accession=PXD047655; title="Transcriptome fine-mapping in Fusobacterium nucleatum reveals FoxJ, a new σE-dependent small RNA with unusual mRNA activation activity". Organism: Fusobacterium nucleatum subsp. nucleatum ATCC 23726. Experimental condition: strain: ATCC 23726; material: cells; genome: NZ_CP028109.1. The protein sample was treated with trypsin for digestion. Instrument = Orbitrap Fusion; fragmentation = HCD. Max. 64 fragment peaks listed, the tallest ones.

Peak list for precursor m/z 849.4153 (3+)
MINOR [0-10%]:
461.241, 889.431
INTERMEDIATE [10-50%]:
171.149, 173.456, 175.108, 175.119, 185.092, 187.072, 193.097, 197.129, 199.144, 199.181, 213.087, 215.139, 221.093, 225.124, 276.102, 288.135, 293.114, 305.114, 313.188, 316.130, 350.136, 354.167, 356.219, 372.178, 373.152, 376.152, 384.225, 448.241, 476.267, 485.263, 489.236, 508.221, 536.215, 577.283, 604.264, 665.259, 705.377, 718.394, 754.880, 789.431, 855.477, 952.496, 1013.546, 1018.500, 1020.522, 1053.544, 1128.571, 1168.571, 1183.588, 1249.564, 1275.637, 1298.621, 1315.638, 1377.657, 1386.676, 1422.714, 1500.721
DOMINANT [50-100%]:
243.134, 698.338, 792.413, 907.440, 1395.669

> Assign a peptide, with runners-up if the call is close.
EGFGYELELIPDYLN[Deamidated]SKETAEK
ID confidence: firm, 99%
Runners-up: none in contention

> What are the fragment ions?
y4 (448.241) | y5 (577.283) | y6 (705.377) | y7 (792.413) | y8 (907.440) | y9 (1020.522) | y10 (1183.588) | y11 (1298.621) | y12 (1395.669) | y12++ (698.338) | y13++ (754.880) | b2 (187.072) | y8-H2O (889.431) | y12-H2O (1377.657) | b3-H2O (316.130) | b4-H2O (373.152) | b5-H2O (536.215) | b6-H2O (665.259) | internal GYE (350.136) | internal ELE-H2O (354.167) | internal LEL (356.219) | internal ELE (372.178) | internal PDY (376.152) | internal ELEL (485.263) | internal IPDY (489.236) | internal PDYLN[Deamidated] (604.264)